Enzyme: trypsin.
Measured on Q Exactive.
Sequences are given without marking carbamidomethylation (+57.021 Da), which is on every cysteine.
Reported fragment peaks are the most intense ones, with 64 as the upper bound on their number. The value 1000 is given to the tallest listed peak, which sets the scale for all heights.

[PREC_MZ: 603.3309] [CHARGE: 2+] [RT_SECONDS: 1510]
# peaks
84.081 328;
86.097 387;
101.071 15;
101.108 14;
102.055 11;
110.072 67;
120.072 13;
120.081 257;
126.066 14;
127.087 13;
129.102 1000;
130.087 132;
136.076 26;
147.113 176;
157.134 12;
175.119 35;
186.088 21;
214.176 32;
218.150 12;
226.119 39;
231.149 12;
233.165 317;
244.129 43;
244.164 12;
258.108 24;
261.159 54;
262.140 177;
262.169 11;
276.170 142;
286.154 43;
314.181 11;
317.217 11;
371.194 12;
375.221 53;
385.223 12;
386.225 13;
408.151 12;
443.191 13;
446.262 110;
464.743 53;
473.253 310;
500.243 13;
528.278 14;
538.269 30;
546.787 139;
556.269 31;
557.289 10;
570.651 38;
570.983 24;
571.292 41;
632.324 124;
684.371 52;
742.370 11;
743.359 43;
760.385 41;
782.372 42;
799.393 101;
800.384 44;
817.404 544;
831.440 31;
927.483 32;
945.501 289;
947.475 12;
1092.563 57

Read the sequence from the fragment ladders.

Neutral precursor mass: 1204.647 Da, from m/z 603.3309 at charge 2+.

y series | from C-terminus | start H2O + H+ (19.018):
y1 147.113: +128.095 = K
y2 262.140: +115.027 = D
y3 375.221: +113.081 = L/I
y4 446.262: +71.041 = A
y 632.324: +186.062 = a gap (could be W, or A + D, or E + G, in either order)
y 817.404: +185.080 = a gap (could be A + N, or G + Q, in either order)
y 945.501: +128.097 = K
y 1092.563: +147.062 = F
Last y ion to MH+: 113.09 = L/I

Starting from a proton (1.007), the b series reads from the N-terminus:
b2 261.159: +260.152 = a gap (could be F + L/I, in either order)
b 831.440: +570.281 = an unread stretch
Between the last b ion and the whole peptide (MH+ - H2O): 356.20 = an unread stretch

Sequence with mass gaps: LFK[185.080 Da][186.062 Da]ALDK. L is written for L/I.

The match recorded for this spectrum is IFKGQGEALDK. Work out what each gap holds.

185.080: GQ, 185.080 by calculation
186.062: GE, 186.064 by calculation
Peptide mass: 1204.645 Da (calculated).

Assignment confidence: 0.99
Assignments: immonium K-NH3 (84.081); immonium L/I (86.097); immonium Q (101.071); immonium K (101.108); immonium E (102.055); immonium F (120.081); y1-H2O (129.102); y1-NH3 (130.087); y1 (147.113); int. GQ (186.088); a2 (233.165); y2-H2O (244.129); int. GEA (258.108); b2 (261.159); y2 (262.140); int. FK (276.170); int. KGQ (314.181); int. GEAL (371.194); y3 (375.221); y4 (446.262); y9-NH3++ (464.743); y9++ (473.253); y10-NH3++ (538.269); y10++ (546.787); y5-H2O (557.289); y6 (632.324); y7-H2O (742.370); y8-H2O (799.393); y8-NH3 (800.384); y8 (817.404); b8 (831.440); b9-NH3 (927.483); y9 (945.501); y10 (1092.563)